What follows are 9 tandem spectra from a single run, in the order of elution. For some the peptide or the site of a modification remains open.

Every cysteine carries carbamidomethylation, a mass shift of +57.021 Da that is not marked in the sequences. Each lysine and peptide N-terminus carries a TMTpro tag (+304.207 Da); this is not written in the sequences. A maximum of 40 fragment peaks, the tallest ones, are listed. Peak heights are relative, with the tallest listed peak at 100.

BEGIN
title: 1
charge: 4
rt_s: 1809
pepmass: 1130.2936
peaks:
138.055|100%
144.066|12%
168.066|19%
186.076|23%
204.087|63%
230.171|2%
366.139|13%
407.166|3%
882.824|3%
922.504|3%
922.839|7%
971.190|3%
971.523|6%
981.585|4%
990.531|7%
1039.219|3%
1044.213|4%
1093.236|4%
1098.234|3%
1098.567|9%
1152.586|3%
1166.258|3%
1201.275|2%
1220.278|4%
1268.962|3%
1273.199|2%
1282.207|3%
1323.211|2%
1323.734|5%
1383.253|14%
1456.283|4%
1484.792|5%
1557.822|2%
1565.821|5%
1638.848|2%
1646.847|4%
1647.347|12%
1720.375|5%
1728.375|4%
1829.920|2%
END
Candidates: unidentified

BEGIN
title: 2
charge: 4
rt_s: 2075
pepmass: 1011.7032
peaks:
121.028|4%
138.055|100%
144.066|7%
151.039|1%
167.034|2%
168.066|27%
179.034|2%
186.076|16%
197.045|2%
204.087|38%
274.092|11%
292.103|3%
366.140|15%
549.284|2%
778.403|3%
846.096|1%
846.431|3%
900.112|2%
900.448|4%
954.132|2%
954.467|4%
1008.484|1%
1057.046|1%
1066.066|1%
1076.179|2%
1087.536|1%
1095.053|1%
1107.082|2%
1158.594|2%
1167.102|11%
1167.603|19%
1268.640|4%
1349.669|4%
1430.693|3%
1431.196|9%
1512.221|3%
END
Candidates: unknown

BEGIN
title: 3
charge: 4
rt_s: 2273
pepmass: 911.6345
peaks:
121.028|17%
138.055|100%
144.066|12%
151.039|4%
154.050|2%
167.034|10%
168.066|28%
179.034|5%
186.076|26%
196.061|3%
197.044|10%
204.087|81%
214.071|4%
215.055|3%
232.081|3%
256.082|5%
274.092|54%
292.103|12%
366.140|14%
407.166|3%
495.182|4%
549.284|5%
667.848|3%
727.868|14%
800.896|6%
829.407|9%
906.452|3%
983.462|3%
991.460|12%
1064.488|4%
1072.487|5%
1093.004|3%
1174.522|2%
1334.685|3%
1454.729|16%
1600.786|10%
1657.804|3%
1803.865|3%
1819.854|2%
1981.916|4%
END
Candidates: unassigned

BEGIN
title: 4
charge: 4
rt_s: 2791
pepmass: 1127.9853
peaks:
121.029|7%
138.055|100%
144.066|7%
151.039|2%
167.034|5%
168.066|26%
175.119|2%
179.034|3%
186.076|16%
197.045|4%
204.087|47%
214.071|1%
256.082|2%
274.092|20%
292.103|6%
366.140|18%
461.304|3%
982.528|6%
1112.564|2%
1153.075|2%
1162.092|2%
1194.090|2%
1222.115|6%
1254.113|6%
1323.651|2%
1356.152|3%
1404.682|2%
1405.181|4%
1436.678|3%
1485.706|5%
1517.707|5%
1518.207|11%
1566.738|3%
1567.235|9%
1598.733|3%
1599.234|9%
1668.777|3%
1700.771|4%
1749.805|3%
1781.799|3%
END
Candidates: unknown

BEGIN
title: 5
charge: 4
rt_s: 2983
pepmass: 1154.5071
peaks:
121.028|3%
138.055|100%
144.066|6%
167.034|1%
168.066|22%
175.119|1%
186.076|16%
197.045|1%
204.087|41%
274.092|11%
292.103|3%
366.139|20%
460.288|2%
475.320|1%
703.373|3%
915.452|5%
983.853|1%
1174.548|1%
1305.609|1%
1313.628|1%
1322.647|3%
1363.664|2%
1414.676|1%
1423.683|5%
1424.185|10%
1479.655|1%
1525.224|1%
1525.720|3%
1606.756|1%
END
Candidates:
1) GLTFQQNASSMCVPDQDTAIR with an N-glycan of about 1972 Da, composition not settled 0.90
Peaks accounted for: {"175.119": "y1", "460.288": "y4", "703.373": "y6", "915.452": "y8", "1174.548": "y10", "1479.655": "y13", "475.320": "b2", "138.055": "ox HexNAc fragment", "144.066": "ox HexNAc fragment", "168.066": "ox HexNAc-2H2O", "186.076": "ox HexNAc-H2O", "204.087": "ox HexNAc", "366.139": "ox HexHexNAc", "1423.683": "Y1++", "1525.224": "Y2++", "1424.185": "Y1++ iso1", "1525.720": "Y2++ iso1"}

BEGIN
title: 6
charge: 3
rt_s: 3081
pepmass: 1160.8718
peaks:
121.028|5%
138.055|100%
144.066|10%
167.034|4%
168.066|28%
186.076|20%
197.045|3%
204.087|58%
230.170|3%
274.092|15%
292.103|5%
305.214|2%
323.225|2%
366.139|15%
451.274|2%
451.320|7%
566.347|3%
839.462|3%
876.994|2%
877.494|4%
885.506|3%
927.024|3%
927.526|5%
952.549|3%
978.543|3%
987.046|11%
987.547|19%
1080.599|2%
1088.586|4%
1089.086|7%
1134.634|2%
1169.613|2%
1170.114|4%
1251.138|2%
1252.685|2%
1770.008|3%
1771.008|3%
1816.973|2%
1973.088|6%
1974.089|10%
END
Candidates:
1) N[Glycan:HexNAc3Hex5NeuAc1]VTAQICIDK 0.90
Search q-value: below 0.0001
From protein: Collagen alpha-1(VI) chain (COL6A1, P12109)
Organism: Homo sapiens
Peaks accounted for: {"451.320": "y1", "566.347": "y2", "839.462": "y4", "952.549": "y5", "1080.599": "y6", "1252.685": "y8", "138.055": "ox HexNAc fragment", "144.066": "ox HexNAc fragment", "168.066": "ox HexNAc-2H2O", "186.076": "ox HexNAc-H2O", "204.087": "ox HexNAc", "274.092": "ox NeuAc-H2O", "292.103": "ox NeuAc", "366.139": "ox HexHexNAc", "885.506": "Y0++", "987.046": "Y1++", "1088.586": "Y2++", "1169.613": "Y3++", "1770.008": "Y0", "1973.088": "Y1", "305.214": "whole tag", "987.547": "Y1++ iso1", "1089.086": "Y2++ iso1", "1170.114": "Y3++ iso1", "1771.008": "Y0 iso1", "1974.089": "Y1 iso1"}

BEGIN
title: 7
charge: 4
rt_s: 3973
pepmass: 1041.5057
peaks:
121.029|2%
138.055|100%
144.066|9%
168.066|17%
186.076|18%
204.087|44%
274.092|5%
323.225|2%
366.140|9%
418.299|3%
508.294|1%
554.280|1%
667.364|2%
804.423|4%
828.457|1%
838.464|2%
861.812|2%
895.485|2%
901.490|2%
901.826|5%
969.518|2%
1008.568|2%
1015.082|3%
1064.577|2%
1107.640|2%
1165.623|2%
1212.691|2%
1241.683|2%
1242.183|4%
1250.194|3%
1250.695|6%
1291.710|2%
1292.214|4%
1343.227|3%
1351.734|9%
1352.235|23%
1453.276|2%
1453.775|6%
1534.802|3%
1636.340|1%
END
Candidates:
1) LGSFEGLVNLTFIHLQHNR carrying about 1664 Da of N-glycan of unsettled composition 0.90
Peaks accounted for: {"554.280": "y4", "667.364": "y5", "804.423": "y6", "1064.577": "y8", "1165.623": "y9", "969.518": "y16++", "418.299": "b1", "838.464": "b5", "895.485": "b6", "1008.568": "b7", "1107.640": "b8", "138.055": "ox HexNAc fragment", "144.066": "ox HexNAc fragment", "168.066": "ox HexNAc-2H2O", "186.076": "ox HexNAc-H2O", "204.087": "ox HexNAc", "366.140": "ox HexHexNAc", "901.490": "Y1+++", "1250.194": "Y0++", "1351.734": "Y1++", "1453.276": "Y2++", "901.826": "Y1+++ iso1", "1250.695": "Y0++ iso1", "1352.235": "Y1++ iso1"}

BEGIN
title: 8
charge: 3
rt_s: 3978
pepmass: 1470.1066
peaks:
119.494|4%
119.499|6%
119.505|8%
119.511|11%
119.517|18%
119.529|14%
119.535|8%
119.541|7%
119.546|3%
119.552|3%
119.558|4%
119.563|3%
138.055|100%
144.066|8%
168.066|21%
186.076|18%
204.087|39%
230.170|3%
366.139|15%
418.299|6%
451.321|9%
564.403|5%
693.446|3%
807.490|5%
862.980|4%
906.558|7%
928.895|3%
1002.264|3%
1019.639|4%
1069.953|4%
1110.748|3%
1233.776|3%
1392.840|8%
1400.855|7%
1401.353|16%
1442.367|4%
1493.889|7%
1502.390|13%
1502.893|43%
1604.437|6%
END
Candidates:
1) IFLKEVNDTLLVNELK carrying about 1607 Da of N-glycan of unsettled composition, taking the precursor as the M+1 isotope peak 0.90
Peaks accounted for: {"451.321": "y1", "564.403": "y2", "693.446": "y3", "807.490": "y4", "906.558": "y5", "1019.639": "y6", "1233.776": "y8", "418.299": "b1", "1110.748": "b4", "138.055": "ox HexNAc fragment", "144.066": "ox HexNAc fragment", "168.066": "ox HexNAc-2H2O", "186.076": "ox HexNAc-H2O", "204.087": "ox HexNAc", "366.139": "ox HexHexNAc", "1400.855": "Y0++", "1502.390": "Y1++", "1401.353": "Y0++ iso1", "1502.893": "Y1++ iso1"}

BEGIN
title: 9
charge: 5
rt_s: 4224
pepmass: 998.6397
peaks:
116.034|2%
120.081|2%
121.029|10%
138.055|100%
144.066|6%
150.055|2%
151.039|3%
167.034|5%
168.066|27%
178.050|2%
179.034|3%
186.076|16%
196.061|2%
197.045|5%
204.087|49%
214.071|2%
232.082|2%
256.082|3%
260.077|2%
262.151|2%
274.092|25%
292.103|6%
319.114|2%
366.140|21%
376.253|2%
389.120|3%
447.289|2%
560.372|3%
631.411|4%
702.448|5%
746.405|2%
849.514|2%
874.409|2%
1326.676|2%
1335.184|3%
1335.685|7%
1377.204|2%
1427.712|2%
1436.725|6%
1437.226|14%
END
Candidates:
1) AALAAFNAQNNGSNFQLEEISR, glycosylated (about 2320 Da of glycan, composition uncertain) 0.90
Peaks accounted for: {"262.151": "y2", "746.405": "y6", "376.253": "b1", "447.289": "b2", "560.372": "b3", "631.411": "b4", "702.448": "b5", "849.514": "b6", "138.055": "ox HexNAc fragment", "144.066": "ox HexNAc fragment", "168.066": "ox HexNAc-2H2O", "186.076": "ox HexNAc-H2O", "204.087": "ox HexNAc", "274.092": "ox NeuAc-H2O", "292.103": "ox NeuAc", "366.140": "ox HexHexNAc", "1335.184": "Y0++", "1436.725": "Y1++", "120.081": "imm F", "1335.685": "Y0++ iso1", "1437.226": "Y1++ iso1"}

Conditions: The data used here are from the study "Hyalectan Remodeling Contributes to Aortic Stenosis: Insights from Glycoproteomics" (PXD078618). Species sampled: Homo sapiens. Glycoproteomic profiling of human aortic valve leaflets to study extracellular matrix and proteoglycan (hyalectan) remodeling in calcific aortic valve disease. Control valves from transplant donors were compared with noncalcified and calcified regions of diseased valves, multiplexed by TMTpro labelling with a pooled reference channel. Sample details: material: aortic valve leaflet; extract: guanidine HCl extract, glycopeptide enriched (HILIC-Z); multiplexed groups: control valve, noncalcified and calcified regions of diseased valve, pooled reference. The digesting enzyme was trypsin. Peptides were fragmented with HCD and the spectra were recorded on Orbitrap Ascend.